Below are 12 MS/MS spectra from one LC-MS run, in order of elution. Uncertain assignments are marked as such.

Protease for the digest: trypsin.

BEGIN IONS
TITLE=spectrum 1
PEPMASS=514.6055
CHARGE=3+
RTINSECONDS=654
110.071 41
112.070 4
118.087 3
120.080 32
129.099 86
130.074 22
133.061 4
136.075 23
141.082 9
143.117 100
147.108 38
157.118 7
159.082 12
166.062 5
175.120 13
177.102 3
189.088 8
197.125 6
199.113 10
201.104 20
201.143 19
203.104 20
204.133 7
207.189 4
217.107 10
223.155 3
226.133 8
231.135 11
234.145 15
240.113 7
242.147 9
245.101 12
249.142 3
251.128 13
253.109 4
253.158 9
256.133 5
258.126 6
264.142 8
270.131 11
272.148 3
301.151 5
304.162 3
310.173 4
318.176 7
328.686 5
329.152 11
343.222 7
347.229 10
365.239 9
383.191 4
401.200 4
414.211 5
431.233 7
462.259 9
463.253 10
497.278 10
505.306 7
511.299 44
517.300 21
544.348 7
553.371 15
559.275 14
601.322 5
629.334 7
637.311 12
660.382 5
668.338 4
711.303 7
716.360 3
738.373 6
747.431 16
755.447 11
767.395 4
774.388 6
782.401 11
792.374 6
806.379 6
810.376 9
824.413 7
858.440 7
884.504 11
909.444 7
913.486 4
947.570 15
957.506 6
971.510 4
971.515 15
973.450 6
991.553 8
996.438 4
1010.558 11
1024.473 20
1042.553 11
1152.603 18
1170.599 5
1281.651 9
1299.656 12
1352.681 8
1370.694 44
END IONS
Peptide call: AVAEQASHSVVDLSK via the M+1 peak (near certain, 99%)
Formula: C65H109N19O24
Share of listed intensity explained: 27%
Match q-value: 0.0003
Peaks accounted for: imm. H at 110.071 | a2 at 143.117 | y2 at 234.145 | b3 at 242.147 | y3 at 347.229 | int(SVVD) at 401.200 | y4 at 462.259 | y7 at 747.431 | y9 at 971.515 | y10 at 1042.553 | y11-H2O at 1152.603 | y11 at 1170.599 | y12-H2O at 1281.651 | y12 at 1299.656 | y13-H2O at 1352.681 | y13 at 1370.694

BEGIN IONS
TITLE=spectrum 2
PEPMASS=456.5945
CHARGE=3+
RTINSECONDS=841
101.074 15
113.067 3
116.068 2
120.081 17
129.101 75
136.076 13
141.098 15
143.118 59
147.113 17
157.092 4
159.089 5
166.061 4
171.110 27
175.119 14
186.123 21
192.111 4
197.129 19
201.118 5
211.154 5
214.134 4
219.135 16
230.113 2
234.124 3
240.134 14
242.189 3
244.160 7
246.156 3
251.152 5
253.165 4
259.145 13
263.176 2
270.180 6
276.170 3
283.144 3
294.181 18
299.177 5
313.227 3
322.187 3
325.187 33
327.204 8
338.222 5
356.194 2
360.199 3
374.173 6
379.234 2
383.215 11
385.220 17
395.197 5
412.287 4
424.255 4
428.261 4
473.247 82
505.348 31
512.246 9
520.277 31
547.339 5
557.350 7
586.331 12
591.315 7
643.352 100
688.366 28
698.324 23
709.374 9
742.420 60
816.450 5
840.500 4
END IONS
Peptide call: (+26.02)-VAQVQKPAPEFK (very likely, 85%) / something unlisted (long shot, 15%)
Share of listed intensity explained: 28%
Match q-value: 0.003
Peaks accounted for: imm. F at 120.081 | y1-H2O at 129.101 | y1 at 147.113 | b2 at 197.129 | y2-H2O at 276.170 | y2 at 294.181 | b3 at 325.187 | int(QVQ) at 356.194 | int(PEF) at 374.173 | b4 at 424.255 | y4 at 520.277 | y10²⁺ at 586.331 | y5 at 591.315 | y6 at 688.366

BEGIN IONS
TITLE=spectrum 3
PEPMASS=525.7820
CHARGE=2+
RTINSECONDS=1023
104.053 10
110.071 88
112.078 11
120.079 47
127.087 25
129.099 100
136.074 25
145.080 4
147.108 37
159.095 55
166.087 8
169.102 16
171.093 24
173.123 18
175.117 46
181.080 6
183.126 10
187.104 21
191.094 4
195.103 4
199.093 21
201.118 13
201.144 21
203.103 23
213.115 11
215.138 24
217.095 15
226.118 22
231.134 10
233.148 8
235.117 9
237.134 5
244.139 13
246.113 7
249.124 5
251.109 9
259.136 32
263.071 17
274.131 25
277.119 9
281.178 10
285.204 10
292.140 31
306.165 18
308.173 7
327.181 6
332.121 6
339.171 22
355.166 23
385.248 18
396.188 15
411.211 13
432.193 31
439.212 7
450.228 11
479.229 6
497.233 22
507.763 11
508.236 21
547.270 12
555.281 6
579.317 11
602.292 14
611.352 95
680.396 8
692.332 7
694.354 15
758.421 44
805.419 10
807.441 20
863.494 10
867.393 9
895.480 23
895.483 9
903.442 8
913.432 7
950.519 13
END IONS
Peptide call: GPHFPEPLR via the M+1 peak (near certain, 98%)
Formula: C49H72N14O12
Share of listed intensity explained: 32%
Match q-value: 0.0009
Peaks accounted for: imm. H at 110.071 | imm. F at 120.079 | a2 at 127.087 | y1 at 175.117 | b3-H2O at 274.131 | b3 at 292.140 | y3 at 385.248 | a4 at 411.211 | b4 at 439.212 | y5 at 611.352 | y6 at 758.421 | y7 at 895.480

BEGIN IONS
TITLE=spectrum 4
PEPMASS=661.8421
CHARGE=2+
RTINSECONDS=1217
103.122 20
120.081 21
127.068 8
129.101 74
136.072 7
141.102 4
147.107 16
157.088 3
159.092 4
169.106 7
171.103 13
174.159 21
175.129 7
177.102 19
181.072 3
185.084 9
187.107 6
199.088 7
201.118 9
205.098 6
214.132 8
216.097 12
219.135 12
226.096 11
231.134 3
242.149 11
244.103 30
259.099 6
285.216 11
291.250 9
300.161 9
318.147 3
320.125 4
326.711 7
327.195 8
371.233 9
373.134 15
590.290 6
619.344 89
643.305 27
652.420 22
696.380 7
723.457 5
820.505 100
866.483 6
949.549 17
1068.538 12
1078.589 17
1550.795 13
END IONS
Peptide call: NEEEPAPALPVR via the M+1 peak (near certain, 99%)
Formula: C57H92N16O20
Share of listed intensity explained: 26%
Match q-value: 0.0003
Peaks accounted for: a2 at 216.097 | y6²⁺ at 326.711 | b3 at 373.134 | y6 at 652.420 | y7 at 723.457 | y8 at 820.505 | y9 at 949.549 | y10 at 1078.589

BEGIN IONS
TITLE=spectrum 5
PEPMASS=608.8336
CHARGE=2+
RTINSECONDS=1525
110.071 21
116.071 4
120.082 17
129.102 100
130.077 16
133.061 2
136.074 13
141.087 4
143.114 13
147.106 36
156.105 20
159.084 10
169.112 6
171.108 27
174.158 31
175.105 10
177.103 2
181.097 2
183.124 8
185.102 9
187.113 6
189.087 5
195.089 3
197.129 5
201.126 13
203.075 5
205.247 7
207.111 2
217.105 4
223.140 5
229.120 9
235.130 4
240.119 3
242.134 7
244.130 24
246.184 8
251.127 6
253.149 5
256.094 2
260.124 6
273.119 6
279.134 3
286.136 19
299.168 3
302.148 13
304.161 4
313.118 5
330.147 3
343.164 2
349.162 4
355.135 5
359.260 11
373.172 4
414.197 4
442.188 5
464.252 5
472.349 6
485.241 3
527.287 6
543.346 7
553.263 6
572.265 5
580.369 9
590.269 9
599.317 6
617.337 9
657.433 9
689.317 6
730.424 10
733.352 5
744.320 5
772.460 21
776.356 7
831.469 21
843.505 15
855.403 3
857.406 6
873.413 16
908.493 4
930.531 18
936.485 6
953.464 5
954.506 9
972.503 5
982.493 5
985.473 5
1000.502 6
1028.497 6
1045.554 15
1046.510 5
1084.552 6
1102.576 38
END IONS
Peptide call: LGDSADNALLVK via the M+1 peak (near certain, 99%)
Formula: C52H90N14O19
Share of listed intensity explained: 32%
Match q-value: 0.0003
Peaks accounted for: y1-H2O at 129.102 | y2 at 246.184 | b3 at 286.136 | y3 at 359.260 | b4 at 373.172 | y4 at 472.349 | y6 at 657.433 | b8 at 744.320 | y7 at 772.460 | y8 at 843.505 | b9 at 857.406 | y9 at 930.531 | b10-NH3 at 953.464 | y10 at 1045.554 | y11-H2O at 1084.552 | y11 at 1102.576

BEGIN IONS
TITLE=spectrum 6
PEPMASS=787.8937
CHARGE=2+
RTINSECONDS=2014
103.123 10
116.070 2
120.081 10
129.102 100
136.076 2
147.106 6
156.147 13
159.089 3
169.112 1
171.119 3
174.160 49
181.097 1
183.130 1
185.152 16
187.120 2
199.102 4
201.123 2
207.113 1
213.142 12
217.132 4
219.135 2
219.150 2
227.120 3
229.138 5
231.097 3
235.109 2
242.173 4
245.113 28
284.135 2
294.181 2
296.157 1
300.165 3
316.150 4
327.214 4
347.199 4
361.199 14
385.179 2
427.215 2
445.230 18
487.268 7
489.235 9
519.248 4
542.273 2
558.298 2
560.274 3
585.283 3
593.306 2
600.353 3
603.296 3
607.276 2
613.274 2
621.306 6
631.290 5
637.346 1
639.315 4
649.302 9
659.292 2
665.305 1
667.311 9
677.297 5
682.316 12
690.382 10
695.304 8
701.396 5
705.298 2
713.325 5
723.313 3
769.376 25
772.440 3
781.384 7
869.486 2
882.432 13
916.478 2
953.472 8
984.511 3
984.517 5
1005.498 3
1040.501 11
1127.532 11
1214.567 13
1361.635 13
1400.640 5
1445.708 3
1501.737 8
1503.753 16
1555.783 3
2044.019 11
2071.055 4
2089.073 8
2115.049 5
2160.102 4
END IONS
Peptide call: LVFSSSATVYGDATR via the M+1 peak (near certain, 99%)
Formula: C69H108N18O24
Share of listed intensity explained: 16%
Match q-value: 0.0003
Peaks accounted for: imm. F at 120.081 | imm. Y at 136.076 | y5 at 519.248 | y6 at 682.316 | y7 at 781.384 | y8 at 882.432 | y9 at 953.472 | y10 at 1040.501 | y11 at 1127.532 | y12 at 1214.567 | y13 at 1361.635

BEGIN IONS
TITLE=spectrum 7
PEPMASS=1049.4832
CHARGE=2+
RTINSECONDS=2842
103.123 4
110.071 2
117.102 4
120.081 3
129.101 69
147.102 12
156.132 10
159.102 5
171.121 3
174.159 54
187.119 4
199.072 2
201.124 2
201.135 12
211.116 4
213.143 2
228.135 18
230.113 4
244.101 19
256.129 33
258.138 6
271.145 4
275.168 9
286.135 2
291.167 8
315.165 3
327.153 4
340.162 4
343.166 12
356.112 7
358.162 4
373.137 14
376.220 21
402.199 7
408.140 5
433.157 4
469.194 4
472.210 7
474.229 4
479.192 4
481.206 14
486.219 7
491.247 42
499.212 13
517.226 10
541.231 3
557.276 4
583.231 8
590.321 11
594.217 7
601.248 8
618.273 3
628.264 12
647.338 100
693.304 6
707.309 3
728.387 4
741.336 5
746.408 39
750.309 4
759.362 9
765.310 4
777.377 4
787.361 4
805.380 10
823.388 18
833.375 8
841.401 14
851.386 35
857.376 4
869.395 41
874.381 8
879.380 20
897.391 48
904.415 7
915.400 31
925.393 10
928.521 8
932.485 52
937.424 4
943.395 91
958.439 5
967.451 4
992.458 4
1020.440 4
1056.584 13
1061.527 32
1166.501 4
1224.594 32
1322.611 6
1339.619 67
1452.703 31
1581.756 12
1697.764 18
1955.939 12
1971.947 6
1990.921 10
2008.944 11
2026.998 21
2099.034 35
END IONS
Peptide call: SSVQDEIDYEWVGVDTQK (near certain, 99%)
Formula: C91H136N22O35
Share of listed intensity explained: 44%
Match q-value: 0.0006
Peaks accounted for: y1-H2O at 129.101 | b3-H2O at 256.129 | int(SVQ) at 315.165 | int(DEI) at 358.162 | int(QDE) at 373.137 | y3 at 376.220 | b4 at 402.199 | int(DYE) at 408.140 | int(YEW) at 479.192 | int(QDEI) at 486.219 | y4 at 491.247 | b5-H2O at 499.212 | b5 at 517.226 | y5 at 590.321 | int(DYEW) at 594.217 | b6-H2O at 628.264 | y6 at 647.338 | b7-H2O at 741.336 | y7 at 746.408 | b8 at 874.381 | y15-NH3²⁺ at 904.415 | y8 at 932.485 | y9 at 1061.527 | y10 at 1224.594 | y11 at 1339.619 | y12 at 1452.703 | y13 at 1581.756

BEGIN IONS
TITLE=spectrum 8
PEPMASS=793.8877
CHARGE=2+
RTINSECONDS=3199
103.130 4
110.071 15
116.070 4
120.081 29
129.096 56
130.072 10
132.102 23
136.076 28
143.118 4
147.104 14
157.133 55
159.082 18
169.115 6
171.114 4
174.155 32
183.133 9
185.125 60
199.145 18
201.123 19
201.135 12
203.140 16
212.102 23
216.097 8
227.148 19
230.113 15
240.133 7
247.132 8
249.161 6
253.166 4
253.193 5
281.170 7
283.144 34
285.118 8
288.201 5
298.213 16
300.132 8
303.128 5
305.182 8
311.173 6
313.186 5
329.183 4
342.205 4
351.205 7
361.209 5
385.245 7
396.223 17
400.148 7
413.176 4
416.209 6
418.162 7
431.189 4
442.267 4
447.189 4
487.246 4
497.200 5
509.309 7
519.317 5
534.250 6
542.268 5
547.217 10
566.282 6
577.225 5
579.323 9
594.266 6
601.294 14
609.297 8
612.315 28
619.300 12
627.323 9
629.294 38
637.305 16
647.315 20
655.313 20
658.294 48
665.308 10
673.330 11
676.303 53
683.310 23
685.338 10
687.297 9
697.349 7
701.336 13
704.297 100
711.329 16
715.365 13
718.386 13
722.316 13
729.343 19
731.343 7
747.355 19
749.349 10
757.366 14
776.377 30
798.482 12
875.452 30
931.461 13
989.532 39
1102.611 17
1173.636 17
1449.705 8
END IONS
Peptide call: AIISGSADFYSNTGAL (very likely, 90%)
Formula: C70H107N17O25
Share of listed intensity explained: 13%
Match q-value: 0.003
Peaks accounted for: imm. F at 120.081 | y1 at 132.102 | imm. Y at 136.076 | a2 at 157.133 | y2 at 203.140 | b3 at 298.213 | y4 at 361.209 | b4 at 385.245 | b5 at 442.267 | b8-H2O at 697.349 | b8 at 715.365

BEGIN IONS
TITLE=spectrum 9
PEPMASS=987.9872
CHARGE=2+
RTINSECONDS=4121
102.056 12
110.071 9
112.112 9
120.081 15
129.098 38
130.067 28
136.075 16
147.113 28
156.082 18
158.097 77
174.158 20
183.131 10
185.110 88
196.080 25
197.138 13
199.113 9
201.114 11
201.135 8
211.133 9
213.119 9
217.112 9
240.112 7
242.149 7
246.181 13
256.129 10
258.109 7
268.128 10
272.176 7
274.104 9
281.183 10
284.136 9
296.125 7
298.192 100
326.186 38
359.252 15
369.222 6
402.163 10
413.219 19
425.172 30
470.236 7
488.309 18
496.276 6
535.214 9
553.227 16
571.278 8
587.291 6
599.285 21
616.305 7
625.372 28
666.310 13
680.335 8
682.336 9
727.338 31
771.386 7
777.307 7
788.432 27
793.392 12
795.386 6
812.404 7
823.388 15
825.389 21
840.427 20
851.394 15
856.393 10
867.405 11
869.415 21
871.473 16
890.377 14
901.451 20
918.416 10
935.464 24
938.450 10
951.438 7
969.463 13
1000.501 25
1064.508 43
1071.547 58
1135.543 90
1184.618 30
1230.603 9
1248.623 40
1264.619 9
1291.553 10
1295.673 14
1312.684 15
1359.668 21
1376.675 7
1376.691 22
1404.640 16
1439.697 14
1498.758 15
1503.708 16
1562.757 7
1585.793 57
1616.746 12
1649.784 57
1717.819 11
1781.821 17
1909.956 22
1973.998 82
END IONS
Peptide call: (+26.02)-WLSGEQLAEM(+15.99)YHELVK (very likely, 85%) / something unlisted (long shot, 15%)
Share of listed intensity explained: 53%
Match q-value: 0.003
Peaks accounted for: imm. E at 102.056 | imm. H at 110.071 | imm. Y at 136.075 | y1 at 147.113 | a1 at 185.110 | int(QL) at 242.149 | y2 at 246.181 | int(EQ) at 258.109 | int(SGE) at 274.104 | a2 at 298.192 | b2 at 326.186 | int(SGEQ) at 402.163 | b3 at 413.219 | b4 at 470.236 | y4 at 488.309 | b5 at 599.285 | y10-NH3²⁺ at 616.305 | y5 at 625.372 | y11-NH3²⁺ at 680.335 | b6 at 727.338 | y6 at 788.432 | y14-CH4SO²⁺ at 793.392 | b7-NH3 at 823.388 | y14²⁺ at 825.389 | b7 at 840.427 | b14-H2O²⁺ at 856.393 | y7-CH4SO at 871.473 | y7 at 935.464 | y8 at 1064.508 | y9-CH4SO at 1071.547 | y9 at 1135.543 | y10-H2O at 1230.603 | y10 at 1248.623 | y11-CH4SO at 1312.684 | y11-NH3 at 1359.668 | y11 at 1376.691 | y13-CH4SO at 1498.758 | y13 at 1562.757 | y14-CH4SO at 1585.793 | y14 at 1649.784

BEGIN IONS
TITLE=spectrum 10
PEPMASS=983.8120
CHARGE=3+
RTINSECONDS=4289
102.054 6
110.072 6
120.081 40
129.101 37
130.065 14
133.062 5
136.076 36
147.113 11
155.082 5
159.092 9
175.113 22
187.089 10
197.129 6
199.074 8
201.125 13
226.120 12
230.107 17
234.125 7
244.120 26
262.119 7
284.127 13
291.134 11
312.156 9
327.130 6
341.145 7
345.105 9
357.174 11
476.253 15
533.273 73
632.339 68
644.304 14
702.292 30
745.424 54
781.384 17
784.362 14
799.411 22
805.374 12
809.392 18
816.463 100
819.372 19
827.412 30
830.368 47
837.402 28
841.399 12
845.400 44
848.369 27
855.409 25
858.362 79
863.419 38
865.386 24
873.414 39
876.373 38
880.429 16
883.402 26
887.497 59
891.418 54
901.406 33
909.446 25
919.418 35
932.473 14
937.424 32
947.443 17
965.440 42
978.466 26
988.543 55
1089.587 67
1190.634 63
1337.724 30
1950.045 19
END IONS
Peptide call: LSEGEADLYLDQYNFTTTAAIVGSVDR via the M+1 peak (very likely, 90%)
Formula: C129H198N32O47
Share of listed intensity explained: 42%
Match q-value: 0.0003
Peaks accounted for: imm. F at 120.081 | imm. Y at 136.076 | b2 at 201.125 | int(NF-CO) at 234.125 | int(NF) at 262.119 | b3-H2O at 312.156 | y4 at 476.253 | y5 at 533.273 | y6 at 632.339 | b7 at 702.292 | y7 at 745.424 | y15-NH3²⁺ at 799.411 | y8 at 816.463 | y16-NH3²⁺ at 863.419 | y9 at 887.497 | y10 at 988.543 | y11 at 1089.587 | y12 at 1190.634 | y13 at 1337.724

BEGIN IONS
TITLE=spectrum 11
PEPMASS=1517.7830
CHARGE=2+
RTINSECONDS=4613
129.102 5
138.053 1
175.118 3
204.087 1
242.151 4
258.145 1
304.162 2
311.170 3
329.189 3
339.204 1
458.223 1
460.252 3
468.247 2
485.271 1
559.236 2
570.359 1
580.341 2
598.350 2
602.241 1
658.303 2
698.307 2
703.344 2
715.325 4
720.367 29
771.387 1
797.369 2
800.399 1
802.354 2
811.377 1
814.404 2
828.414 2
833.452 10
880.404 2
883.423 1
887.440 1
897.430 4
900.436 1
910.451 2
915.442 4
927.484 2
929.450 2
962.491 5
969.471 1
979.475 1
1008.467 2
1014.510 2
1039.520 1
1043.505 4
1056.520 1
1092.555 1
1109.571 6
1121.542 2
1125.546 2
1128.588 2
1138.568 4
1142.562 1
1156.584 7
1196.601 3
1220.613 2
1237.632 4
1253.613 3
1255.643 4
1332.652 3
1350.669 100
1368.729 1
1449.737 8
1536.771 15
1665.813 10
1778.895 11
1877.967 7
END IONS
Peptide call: LQSLGVTDDNIVLESVPGSFELPYGVER via the M+1 peak (near certain, 99%)
Formula: C135H213N33O46
Share of listed intensity explained: 78%
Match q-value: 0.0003
Peaks accounted for: y1 at 175.118 | b2 at 242.151 | int(SLG) at 258.145 | y2 at 304.162 | b3-H2O at 311.170 | y4 at 460.252 | a6 at 570.359 | b6-H2O at 580.341 | b6 at 598.350 | y6-NH3 at 703.344 | y6 at 720.367 | y7 at 833.452 | b9 at 929.450 | y8 at 962.491 | b10 at 1043.505 | y9 at 1109.571 | a11 at 1128.588 | b11-H2O at 1138.568 | b11 at 1156.584 | y10 at 1196.601 | b12-H2O at 1237.632 | y11 at 1253.613 | b12 at 1255.643 | y12-H2O at 1332.652 | y12 at 1350.669 | b13 at 1368.729 | y13 at 1449.737 | y14 at 1536.771 | y15 at 1665.813 | y16 at 1778.895 | y17 at 1877.967

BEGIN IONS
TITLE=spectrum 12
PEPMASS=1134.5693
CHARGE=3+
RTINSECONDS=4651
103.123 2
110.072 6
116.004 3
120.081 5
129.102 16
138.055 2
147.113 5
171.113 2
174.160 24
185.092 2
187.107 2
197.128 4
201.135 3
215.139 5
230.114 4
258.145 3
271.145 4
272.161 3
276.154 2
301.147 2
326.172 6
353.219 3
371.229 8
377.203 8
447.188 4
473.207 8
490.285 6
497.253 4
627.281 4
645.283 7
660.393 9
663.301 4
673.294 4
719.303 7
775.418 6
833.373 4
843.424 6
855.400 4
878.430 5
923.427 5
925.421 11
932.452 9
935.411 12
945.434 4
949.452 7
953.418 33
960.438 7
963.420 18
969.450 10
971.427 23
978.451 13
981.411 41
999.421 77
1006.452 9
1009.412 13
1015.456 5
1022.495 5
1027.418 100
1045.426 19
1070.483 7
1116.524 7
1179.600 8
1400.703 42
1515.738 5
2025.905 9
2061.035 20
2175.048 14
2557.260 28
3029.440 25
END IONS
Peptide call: VGITPLDM(+15.99)PVWNPSFDITPHDYIDGIITEK via the M+2 peak (likely, 70%) / VGITP(+15.99)LDMPVWNPSFDITPHDYIDGIITEK via the M+2 peak (long shot, 20%)
Positional isomers that this scan does not fully resolve.
Peaks accounted for for the leading candidate: imm. H at 110.072 | imm. F at 120.081 | a2 at 129.102 | y1 at 147.113 | y2-H2O at 258.145 | int(GIT) at 272.161 | y2 at 276.154 | int(PLD) at 326.172 | b4-H2O at 353.219 | b4 at 371.229 | y3 at 377.203 | int(PSFD) at 447.188 | int(PLDM(+15.99)) at 473.207 | y4 at 490.285 | int(PVWN) at 497.253 | y6 at 660.393 | y7 at 775.418 | b8 at 843.424 | y18-NH3²⁺ at 1022.495 | y12 at 1400.703 | y18 at 2061.035 | y19 at 2175.048 | y22 at 2557.260 | y26 at 3029.440